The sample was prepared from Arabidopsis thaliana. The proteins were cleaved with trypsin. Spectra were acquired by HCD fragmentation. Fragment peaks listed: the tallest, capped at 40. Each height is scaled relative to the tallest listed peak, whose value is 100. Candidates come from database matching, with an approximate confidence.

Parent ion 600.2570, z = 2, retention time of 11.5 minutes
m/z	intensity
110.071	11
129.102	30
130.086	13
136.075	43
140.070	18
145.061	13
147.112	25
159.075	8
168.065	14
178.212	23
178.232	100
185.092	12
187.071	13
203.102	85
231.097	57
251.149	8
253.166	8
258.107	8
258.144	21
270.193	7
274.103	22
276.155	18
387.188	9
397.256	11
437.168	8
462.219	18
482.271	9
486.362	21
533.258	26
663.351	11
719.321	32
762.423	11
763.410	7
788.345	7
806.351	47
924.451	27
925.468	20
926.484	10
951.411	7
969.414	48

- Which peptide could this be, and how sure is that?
  1. TEYSGEAGEEK 0.99

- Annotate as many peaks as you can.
  y1-H2O at 129.102 | y1-NH3 at 130.086 | imm. Y at 136.075 | int(SG) at 145.061 | y1 at 147.112 | int(GE-CO) at 159.075 | int(GE) at 187.071 | a2 at 203.102 | b2 at 231.097 | int(GEA) at 258.107 | y2-H2O at 258.144 | int(SGE) at 274.103 | y2 at 276.155 | y3-H2O at 387.188 | int(EYSG) at 437.168 | y4 at 462.219 | y5 at 533.258 | y7 at 719.321 | y8-H2O at 788.345 | y8 at 806.351 | y9-H2O at 951.411 | y9 at 969.414

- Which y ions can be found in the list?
  y1, y2, y4, y5, y7, y8 and y9.